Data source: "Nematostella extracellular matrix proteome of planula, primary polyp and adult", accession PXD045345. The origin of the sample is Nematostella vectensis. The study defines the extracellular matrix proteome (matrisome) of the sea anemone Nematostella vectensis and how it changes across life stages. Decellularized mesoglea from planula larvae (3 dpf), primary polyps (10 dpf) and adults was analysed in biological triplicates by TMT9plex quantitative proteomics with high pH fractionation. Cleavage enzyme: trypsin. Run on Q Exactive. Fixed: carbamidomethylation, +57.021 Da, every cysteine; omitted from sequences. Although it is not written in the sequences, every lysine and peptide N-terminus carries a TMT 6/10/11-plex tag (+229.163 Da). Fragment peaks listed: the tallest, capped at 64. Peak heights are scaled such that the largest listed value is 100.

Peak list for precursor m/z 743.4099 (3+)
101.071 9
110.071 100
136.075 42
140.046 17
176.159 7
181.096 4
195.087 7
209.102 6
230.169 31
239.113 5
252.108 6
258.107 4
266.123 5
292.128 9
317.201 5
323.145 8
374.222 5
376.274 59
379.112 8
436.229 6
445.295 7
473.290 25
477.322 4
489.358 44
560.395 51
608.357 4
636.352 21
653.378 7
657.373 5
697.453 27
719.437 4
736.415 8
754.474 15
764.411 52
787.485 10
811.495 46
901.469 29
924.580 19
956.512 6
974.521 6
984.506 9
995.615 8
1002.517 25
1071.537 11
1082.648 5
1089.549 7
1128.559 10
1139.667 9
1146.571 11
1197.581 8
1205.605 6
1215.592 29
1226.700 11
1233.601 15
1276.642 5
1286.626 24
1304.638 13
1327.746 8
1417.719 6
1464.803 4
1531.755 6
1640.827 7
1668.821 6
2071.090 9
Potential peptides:
  SGVYQHTSGSALGGHAIK: very high
Modified residues: only the fixed ones
Share of listed intensity explained: 91%
Backbone bonds with an ion: 17 of 17
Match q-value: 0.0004
Annotated peaks: 110.071 is immonium H; 376.274 is y1; 764.411 is b5; 560.395 is y3; 811.495 is y6; 489.358 is y2; 136.075 is immonium Y; 230.169 is whole tag; 1215.592 is b10-H2O; 901.469 is b6; 697.453 is y4; 1002.517 is b7; 473.290 is b3; 1286.626 is b11-H2O; 636.352 is b4; 924.580 is y7; 754.474 is y5; 1233.601 is b10; 1304.638 is b11; 1226.700 is y11; 1071.537 is b8-H2O; 1146.571 is b9; 1128.559 is b9-H2O; 984.506 is b7-H2O; 292.128 is internal YQ; 101.071 is immonium Q; 1139.667 is y10; 1327.746 is y12; 736.415 is a5; 995.615 is y8; 323.145 is internal GGHA; 1640.827 is a15; 445.295 is a3; 1089.549 is b8; 195.087 is internal GH; 1205.605 is a10; 252.108 is internal GGH; 1531.755 is b14; 974.521 is a7; 1417.719 is b12; 956.512 is y17^2; 1668.821 is b15; 209.102 is internal HA; 374.222 is b2; 1082.648 is y9; 317.201 is b1; 239.113 is internal HT; 1276.642 is a11; 266.123 is internal QH; 1464.803 is y13; 608.357 is a4